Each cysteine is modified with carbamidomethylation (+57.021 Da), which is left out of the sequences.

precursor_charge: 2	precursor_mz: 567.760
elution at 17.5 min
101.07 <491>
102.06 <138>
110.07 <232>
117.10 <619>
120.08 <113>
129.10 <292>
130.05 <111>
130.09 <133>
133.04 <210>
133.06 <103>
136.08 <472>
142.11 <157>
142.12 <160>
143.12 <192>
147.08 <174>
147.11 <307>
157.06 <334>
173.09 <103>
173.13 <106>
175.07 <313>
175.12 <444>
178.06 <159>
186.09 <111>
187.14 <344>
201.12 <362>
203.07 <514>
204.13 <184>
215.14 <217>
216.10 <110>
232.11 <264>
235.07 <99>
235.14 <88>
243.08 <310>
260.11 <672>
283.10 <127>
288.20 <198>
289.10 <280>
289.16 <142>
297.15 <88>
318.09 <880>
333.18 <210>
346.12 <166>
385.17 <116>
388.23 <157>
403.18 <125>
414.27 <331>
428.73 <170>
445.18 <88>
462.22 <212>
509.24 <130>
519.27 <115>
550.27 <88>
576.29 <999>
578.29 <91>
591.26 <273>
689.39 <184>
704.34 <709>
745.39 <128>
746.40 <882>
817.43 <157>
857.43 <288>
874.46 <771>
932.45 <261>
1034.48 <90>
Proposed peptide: SDDILEEGEK - 99%
Mods: none
Formula: C46H75N11O22
Calculated monoisotopic mass: 1133.5088 Da
Intensity explained: 26%
Bonds covered: 7 of 9
Protein match: tRNA (guanine(27)-N(2))-dimethyltransferase (TRMT1L, Q7Z2T5)
Position in protein: 337-346
Taxon: Homo sapiens
Observed mass: 1133.505 Da
Residues the ladder does not order: S1-D2, G8-E9
Ions assigned: imm(E) 102.06, y1-H2O+ 129.10, y1-NH3+ 130.09, y1+ 147.11, a2+ 175.07, b2+ 203.07, b3+ 318.09, y3+ 333.18, y4+ 462.22, y5+ 591.26, y6+ 704.34, y7+ 817.43, y8+ 932.45

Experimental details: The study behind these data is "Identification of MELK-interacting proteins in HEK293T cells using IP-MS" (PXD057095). The sample under study is from Homo sapiens. The sample: strain: HEK293T; material: cell lysate; extract: anti-FLAG immunoprecipitate, 3×FLAG peptide eluate; time: 48 h after transfection. Proteins were cut into peptides with trypsin. Spectra were acquired by HCD fragmentation; the instrument was Q Exactive HF.